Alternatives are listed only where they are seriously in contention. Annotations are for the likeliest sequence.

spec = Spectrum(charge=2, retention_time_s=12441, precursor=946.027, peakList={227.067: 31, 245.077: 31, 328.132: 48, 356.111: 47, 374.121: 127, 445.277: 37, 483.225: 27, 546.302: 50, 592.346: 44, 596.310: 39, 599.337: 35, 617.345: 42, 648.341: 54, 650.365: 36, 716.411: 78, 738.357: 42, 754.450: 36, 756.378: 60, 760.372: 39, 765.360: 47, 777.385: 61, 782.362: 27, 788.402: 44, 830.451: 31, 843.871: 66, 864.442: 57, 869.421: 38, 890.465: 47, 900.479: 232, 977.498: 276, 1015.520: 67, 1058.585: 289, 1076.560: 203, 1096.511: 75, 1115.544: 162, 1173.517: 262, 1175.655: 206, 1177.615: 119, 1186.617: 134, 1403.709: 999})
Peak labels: 445.277 (y4); 546.302 (b5); 592.346 (y5); 599.337 (b6-H2O); 617.345 (b6); 650.365 (b12++); 716.411 (b7); 864.442 (b16-NH3++); 1175.655 (y10); 1186.617 (b11)
Best hit: KNFGVAVINENLFALNK
Reliability: 0.90
Chemical formula: C87H139N23O24 | Bond coverage: 6 of 16 | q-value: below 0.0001 | Organism: Toxoplasma gondii | Neutral mass: 1890.039 Da | Residues whose order the peaks leave open: K1-V5, I8-N11, A14-K17

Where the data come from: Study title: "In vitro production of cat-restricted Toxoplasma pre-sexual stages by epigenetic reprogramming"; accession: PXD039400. Species in the dataset: Homo sapiens and Toxoplasma gondii RH. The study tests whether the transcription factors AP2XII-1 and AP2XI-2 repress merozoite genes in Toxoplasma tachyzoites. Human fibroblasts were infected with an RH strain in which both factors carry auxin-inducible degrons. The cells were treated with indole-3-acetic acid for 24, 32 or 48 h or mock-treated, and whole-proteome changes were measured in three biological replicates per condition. The sample: strain: RH AP2XII-1 mAID / AP2XI-2 mAID; material: infected human foreskin fibroblast cells; genotype: AP2XII-1 and AP2XI-2 conditional double knockdown (auxin-inducible degron); treatment: indole-3-acetic acid (AP2 depletion); time: 48 h; medium: DMEM with 10% fetal bovine serum. Digestion enzyme: trypsin. Data were collected on Q Exactive HF.